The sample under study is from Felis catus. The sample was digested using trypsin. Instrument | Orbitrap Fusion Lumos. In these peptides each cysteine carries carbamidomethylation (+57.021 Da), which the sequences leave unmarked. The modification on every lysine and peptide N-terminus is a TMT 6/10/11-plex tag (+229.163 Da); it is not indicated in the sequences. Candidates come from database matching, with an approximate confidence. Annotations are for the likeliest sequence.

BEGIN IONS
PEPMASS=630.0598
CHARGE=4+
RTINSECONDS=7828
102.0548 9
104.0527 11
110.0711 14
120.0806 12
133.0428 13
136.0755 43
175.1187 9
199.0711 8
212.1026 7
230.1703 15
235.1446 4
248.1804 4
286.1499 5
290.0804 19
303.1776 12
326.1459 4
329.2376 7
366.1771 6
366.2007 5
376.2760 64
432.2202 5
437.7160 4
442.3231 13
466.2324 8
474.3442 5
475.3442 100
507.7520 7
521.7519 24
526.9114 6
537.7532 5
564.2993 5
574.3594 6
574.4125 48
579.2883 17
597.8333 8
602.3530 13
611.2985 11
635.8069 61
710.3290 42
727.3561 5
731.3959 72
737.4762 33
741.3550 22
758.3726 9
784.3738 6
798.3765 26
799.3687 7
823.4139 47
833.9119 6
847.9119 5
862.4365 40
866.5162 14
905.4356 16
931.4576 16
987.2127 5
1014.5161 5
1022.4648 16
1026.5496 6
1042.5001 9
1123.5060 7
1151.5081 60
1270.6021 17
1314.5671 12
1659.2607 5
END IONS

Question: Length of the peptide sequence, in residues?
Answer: Number of residues: 18.

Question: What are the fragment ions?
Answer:
102.0548  E immonium
104.0527  M immonium
110.0711  H immonium
120.0806  F immonium
175.1187  y1
230.1703  tag ion
286.1499  y2-NH3
303.1776  y2
326.1459  int PNN
366.1771  int HLD
432.2202  y3
521.7519  b6²⁺
579.2883  y4
611.2985  b3
635.8069  b8²⁺
710.3290  y5
741.3550  b10²⁺
758.3726  b4
798.3765  b11²⁺
823.4139  y6
847.9119  b12²⁺
905.4356  b5
1042.5001  b6
1270.6021  b8

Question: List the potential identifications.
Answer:
#1 EHDFFHLDPNNVIMFEQR - 0.99

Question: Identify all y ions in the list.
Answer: y1, y2, y3, y4, y5 and y6.

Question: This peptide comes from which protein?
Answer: UDP-N-acetylglucosamine pyrophosphorylase 1 like 1 (UAP1L1, A0ABI7Z7D8), residues 183 to 200.

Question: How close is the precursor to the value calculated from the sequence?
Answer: Since the calculated m/z is 630.0600, the error works out to -0.3 ppm.

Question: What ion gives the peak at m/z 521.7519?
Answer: Identity of m/z 521.7519: b6²⁺ - the first 6 residues (EHDFFH), charge 2+.